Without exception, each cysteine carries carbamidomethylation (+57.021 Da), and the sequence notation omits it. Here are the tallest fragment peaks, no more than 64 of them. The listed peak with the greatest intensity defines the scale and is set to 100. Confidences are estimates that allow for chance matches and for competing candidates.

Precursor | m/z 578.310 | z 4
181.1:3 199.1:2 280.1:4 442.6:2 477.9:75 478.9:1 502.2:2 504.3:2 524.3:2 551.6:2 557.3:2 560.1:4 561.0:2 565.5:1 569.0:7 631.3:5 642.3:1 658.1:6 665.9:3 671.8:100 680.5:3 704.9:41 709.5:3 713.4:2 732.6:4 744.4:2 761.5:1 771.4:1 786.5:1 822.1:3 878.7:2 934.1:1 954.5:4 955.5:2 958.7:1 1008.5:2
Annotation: b2-H2O+ at 181.1; b3-H2O+ at 280.1; y4+ at 557.3; y17+++ at 671.8; y18+++ or b13-H2O++ at 704.9; y14++ at 822.1
Assignment: [+26.0157]-ATVPCLAEKLTSELITHICK
Confidence: 0.80

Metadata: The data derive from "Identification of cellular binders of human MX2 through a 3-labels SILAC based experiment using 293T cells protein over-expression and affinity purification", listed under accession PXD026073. The sample was obtained from Homo sapiens. Sample details: strain: 293T; material: cell lysate; extract: streptavidin affinity purification. Proteolysis: trypsin. Instrument of acquisition: LTQ Orbitrap Velos. The fragment scans are low resolution (about ±0.5 m/z).